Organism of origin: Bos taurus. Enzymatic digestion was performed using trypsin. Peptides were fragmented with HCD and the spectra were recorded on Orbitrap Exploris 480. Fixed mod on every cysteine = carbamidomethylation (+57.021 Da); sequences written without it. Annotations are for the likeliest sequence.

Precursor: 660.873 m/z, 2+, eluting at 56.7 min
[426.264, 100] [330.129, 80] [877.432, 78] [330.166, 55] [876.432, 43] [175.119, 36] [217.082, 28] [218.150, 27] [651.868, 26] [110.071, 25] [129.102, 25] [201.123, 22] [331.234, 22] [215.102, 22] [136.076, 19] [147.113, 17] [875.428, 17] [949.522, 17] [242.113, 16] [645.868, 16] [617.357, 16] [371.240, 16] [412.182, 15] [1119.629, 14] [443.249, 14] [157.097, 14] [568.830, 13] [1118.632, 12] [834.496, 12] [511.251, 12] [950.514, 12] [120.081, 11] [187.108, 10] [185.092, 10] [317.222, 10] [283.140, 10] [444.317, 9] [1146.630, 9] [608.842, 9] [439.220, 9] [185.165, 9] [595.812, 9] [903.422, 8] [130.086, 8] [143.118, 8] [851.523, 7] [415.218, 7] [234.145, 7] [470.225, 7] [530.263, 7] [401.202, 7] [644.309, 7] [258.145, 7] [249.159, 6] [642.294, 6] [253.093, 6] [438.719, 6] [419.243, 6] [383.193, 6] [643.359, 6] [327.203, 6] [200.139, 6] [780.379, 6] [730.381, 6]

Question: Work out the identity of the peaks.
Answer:
y1: 175.119
y3: 371.240
y8: 851.523
y8++: 426.264
y11++: 568.830
y12++: 617.357
b2: 185.092
b3: 242.113
b5: 470.225
b10: 950.514
b12: 1146.630
y8-NH3: 834.496
y9-NH3: 949.522
y11-H2O: 1118.632
y11-NH3: 1119.629
y12-NH3++: 608.842
a2: 157.097
precursor-H2O++: 651.868
int PGLD: 383.193

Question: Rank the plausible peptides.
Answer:
1. SPGLDGGPLRPVR (99%)

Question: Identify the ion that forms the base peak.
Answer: The ion observed at m/z 426.264 is y8++. It represents the last 8 residues (GGPLRPVR), charge 2+.